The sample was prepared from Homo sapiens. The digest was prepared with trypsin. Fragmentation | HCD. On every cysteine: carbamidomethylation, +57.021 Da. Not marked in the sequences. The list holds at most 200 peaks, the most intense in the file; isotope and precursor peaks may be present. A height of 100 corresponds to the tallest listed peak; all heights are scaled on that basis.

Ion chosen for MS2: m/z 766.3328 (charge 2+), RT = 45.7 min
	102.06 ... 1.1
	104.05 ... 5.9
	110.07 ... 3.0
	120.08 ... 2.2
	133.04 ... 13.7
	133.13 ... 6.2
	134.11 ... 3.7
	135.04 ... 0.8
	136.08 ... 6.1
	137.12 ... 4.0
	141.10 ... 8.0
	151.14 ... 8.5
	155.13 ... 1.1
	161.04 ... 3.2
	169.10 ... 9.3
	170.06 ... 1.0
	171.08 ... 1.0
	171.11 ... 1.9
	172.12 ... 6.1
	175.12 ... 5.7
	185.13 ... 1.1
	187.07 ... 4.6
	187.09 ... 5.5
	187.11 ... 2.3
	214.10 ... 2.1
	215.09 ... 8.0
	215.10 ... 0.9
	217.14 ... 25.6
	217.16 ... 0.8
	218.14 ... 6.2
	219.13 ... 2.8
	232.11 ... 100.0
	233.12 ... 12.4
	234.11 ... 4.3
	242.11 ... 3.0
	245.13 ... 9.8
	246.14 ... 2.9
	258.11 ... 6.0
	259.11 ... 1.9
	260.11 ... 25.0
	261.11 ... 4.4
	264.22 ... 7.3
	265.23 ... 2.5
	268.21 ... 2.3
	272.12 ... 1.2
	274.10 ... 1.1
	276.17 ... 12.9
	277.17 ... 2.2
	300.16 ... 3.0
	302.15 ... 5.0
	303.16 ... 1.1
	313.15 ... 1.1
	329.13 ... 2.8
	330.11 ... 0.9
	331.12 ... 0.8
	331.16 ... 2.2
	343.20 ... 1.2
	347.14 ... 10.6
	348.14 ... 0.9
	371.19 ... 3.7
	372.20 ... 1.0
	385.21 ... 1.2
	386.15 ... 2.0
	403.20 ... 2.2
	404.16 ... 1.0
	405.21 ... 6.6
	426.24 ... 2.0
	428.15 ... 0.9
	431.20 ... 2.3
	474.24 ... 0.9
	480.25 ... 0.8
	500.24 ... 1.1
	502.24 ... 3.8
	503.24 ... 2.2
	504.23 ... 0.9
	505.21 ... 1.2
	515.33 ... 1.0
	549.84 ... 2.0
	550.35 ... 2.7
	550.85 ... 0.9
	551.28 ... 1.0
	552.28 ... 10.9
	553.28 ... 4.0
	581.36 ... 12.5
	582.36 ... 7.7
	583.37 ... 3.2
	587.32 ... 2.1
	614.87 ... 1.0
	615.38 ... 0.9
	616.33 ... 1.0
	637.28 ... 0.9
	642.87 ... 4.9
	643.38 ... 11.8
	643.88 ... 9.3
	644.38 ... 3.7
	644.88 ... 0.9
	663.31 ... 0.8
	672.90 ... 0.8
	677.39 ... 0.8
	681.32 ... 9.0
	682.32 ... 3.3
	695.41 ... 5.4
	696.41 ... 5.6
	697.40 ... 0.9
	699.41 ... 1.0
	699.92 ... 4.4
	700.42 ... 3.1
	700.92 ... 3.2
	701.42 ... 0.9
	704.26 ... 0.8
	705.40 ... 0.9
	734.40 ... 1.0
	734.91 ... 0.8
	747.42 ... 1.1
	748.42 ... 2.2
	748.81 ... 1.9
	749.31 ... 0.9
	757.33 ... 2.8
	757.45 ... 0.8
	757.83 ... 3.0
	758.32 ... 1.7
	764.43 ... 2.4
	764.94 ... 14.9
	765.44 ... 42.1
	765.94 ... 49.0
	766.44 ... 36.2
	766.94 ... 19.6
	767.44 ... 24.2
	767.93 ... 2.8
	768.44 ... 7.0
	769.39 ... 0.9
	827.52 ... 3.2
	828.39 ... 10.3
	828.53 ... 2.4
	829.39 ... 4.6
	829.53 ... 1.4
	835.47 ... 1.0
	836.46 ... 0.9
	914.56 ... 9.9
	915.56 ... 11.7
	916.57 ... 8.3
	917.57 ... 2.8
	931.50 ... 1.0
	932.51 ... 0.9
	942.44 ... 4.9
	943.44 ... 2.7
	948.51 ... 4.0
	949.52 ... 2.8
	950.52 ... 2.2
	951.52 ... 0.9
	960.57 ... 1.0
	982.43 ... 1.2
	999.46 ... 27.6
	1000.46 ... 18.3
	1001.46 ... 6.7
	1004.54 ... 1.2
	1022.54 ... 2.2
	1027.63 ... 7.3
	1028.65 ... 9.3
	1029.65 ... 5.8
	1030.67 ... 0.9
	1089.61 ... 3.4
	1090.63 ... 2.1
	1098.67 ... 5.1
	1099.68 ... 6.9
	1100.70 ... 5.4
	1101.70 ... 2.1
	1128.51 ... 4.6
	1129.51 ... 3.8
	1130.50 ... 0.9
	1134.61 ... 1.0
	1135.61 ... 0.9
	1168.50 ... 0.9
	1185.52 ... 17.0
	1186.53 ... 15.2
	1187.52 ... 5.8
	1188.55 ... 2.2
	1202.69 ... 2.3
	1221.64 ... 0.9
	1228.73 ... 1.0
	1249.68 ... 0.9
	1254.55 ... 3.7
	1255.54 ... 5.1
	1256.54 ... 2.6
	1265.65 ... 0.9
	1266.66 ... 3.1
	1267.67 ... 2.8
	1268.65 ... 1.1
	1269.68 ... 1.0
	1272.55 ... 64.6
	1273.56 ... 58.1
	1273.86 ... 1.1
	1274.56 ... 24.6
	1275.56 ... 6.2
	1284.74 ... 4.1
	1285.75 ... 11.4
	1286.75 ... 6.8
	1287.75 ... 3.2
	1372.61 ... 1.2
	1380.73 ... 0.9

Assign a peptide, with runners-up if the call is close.
CVSGEGNFEFETR
Confidence: very strong, 99%

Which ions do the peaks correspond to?
175.12 y1, 276.17 y2, 405.21 y3, 552.28 y4, 681.32 y5, 828.39 y6, 942.44 y7, 999.46 y8, 1128.51 y9, 1185.52 y10, 1272.55 y11, 260.11 b2, 347.14 b3, 404.16 b4, 663.31 y5-H2O, 982.43 y8-NH3, 1168.50 y10-NH3, 1254.55 y11-H2O, 329.13 b3-H2O, 386.15 b4-H2O, 133.04 a1, 232.11 a2, 757.33 prec-H2O++, 169.10 internal VS-H2O, 187.07 internal GE, 187.11 internal VS, 274.10 internal SGE, 102.06 imm E, 120.08 imm F, 233.12 a2 isotope, 261.11 b2 isotope, 277.17 y2 isotope, 348.14 b3 isotope, 553.28 y4 isotope, 682.32 y5 isotope, 757.83 prec-H2O++ isotope, 829.39 y6 isotope, 943.44 y7 isotope, 1000.46 y8 isotope, 1001.46 y8 2nd isotope, 1129.51 y9 isotope, 1186.53 y10 isotope, 1187.52 y10 2nd isotope, 1273.56 y11 isotope, 1274.56 y11 2nd isotope, 1275.56 y11 3rd isotope

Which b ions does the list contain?
b2, b3 and b4.